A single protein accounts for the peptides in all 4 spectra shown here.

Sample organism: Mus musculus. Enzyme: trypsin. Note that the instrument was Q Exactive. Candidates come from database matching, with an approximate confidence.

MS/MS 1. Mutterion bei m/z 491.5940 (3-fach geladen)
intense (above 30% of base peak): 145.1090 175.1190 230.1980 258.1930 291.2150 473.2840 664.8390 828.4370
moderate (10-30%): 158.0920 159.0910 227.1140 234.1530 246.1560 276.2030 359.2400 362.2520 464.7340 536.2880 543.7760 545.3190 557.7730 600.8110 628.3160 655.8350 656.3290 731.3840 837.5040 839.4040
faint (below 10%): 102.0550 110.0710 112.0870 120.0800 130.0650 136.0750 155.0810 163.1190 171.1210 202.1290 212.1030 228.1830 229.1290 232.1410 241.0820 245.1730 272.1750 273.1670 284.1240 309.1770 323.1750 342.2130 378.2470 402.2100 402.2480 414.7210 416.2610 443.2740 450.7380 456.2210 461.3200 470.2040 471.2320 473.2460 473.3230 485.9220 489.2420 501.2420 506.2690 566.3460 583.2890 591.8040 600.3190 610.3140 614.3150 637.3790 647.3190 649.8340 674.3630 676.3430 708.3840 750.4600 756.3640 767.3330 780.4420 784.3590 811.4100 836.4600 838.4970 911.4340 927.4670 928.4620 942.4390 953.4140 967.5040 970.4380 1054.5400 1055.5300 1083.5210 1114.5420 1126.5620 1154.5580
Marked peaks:
mz,ion
145.11,whole tag
175.12,y1+
828.44,y7+
545.32,y4+
536.29,y9++
731.38,y6+
159.09,imm W
158.09,y1-NH3+
464.73,b7++
557.77,b8++
628.32,b4-NH3+
600.81,y10++
246.16,y2+
359.24,y3+
674.36,y5+
414.72,y7++
273.17,b1+
485.92,parent-NH3+++
284.12,int PGE
323.18,b4++
402.21,b2+
229.13,y2-NH3+
614.32,b9++
489.24,b3+
112.09,imm R-NH3
928.46,b7+
649.83,b10++
591.80,y10-H2O++
1054.54,y9-NH3+
470.20,int PGEW
811.41,y7-NH3+
342.21,y3-NH3+
245.17,a1+
102.06,imm E
583.29,int PGEWL
456.22,b7-NH3++
1114.54,b8+
911.43,b7-NH3+
471.23,b3-H2O+
967.50,y8-NH3+
Assignment: (itraq4)-QESRPGEWLAR (prob. 99%)

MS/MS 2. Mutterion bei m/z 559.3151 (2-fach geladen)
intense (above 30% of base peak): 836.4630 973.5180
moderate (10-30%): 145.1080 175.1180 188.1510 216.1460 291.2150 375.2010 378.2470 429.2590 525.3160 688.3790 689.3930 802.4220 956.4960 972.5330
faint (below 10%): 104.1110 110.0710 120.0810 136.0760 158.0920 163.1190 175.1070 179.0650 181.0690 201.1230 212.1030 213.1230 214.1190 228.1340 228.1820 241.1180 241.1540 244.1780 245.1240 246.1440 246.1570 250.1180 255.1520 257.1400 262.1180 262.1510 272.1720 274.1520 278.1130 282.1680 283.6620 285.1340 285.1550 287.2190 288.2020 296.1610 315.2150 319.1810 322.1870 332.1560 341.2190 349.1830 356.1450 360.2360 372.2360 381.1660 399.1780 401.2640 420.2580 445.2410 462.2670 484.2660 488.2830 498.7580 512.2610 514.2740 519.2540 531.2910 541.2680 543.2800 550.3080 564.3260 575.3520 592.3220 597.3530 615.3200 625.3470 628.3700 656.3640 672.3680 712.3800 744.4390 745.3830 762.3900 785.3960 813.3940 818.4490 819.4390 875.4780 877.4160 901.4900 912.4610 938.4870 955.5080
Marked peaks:
mz,ion
836.46,y7+
145.11,whole tag
175.12,y1+
689.39,y6+
375.20,int FNL
110.07,imm H
656.36,b4+
543.28,b3+
158.09,y1-NH3+
462.27,y4+
575.35,y5+
282.17,b1+
120.08,imm F
349.18,y3+
550.31,parent-H2O++
672.37,y6-NH3+
332.16,y3-NH3+
245.12,y2-NH3+
262.15,y2+
628.37,a4+
488.28,int FNLL
818.45,y7-H2O+
445.24,y4-NH3+
819.44,y7-NH3+
341.22,int NLL
Assignment: (itraq4)-HFNLLSSR (prob. 99%)

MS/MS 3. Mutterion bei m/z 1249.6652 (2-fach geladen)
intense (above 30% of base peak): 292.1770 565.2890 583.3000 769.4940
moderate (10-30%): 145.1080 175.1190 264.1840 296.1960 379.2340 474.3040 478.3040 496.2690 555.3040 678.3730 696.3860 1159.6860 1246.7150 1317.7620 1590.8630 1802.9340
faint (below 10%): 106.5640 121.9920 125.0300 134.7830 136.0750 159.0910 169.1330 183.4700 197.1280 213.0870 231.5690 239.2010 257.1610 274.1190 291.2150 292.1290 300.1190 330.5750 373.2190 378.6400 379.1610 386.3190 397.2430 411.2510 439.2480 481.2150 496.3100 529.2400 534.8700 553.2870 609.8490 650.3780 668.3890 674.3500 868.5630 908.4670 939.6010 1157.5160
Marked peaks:
mz,ion
565.29,b4-H2O+
583.30,b4+
292.18,b1+
769.49,y7+
678.37,b5-H2O+
496.27,b3+
175.12,y1+
555.30,a4+
145.11,whole tag
1246.72,y12+
264.18,a1+
1159.69,y11+
1590.86,y15+
1317.76,y13+
296.20,int VPV
696.39,b5+
1802.93,y17+
474.30,y4+
379.16,int ASGY
868.56,y8+
439.25,b2+
300.12,int PDS
668.39,a5+
197.13,int VP
939.60,y9+
397.24,int PVVT
274.12,int SW
496.31,int PVVTV
169.13,int VP-CO
213.09,int PD
411.25,a2+
292.13,int FGS
159.09,imm W
257.16,y2-NH3+
650.38,y13-H2O++
908.47,b7+
136.08,imm Y
Assignment: (itraq4)-FFGSLPDSWASGYAVPVVTVVR (prob. 99%)

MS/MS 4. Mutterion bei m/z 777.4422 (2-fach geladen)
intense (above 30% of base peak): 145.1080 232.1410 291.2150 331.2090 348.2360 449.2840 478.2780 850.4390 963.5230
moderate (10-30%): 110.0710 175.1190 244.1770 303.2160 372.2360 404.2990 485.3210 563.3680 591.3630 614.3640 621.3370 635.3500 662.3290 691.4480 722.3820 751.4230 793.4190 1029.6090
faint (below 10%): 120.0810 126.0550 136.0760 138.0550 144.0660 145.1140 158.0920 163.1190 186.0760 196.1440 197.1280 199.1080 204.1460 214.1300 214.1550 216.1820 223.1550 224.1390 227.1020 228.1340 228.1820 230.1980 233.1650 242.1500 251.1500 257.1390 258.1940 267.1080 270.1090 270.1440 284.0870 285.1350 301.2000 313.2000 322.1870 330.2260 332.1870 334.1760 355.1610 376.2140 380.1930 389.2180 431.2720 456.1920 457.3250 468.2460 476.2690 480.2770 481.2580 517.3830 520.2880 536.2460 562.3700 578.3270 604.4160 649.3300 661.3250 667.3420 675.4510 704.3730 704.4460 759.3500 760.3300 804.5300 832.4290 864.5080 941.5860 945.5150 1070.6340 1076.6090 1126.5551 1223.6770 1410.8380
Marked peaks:
mz,ion
478.28,b3+
291.22,y1+
449.28,y3+
331.21,b2+
850.44,y8+
348.24,y2+
145.11,whole tag
232.14,b1+
963.52,y9+
591.36,b4+
722.38,y6+
635.35,y5+
563.37,a4+
793.42,y7+
303.22,a2+
1076.61,y10+
120.08,imm F
204.15,a1+
242.15,int LGA
578.33,y4+
945.52,y9-H2O+
313.20,b2-H2O+
1223.68,y11+
431.27,y3-H2O+
704.37,y6-H2O+
832.43,y8-H2O+
704.45,b5+
330.23,y2-H2O+
Assignment: (itraq4)-SVFILGASGETGK(itraq4) (prob. 99%)

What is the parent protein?
Protein HTATIP2 (Htatip2, Q9Z2G9).

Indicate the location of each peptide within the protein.
SVFILGASGETGK (20-32), HFNLLSSR (126-133), QESRPGEWLAR (175-185), FFGSLPDSWASGYAVPVVTVVR (187-208).

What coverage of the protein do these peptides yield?
54 out of 242 residues (22%).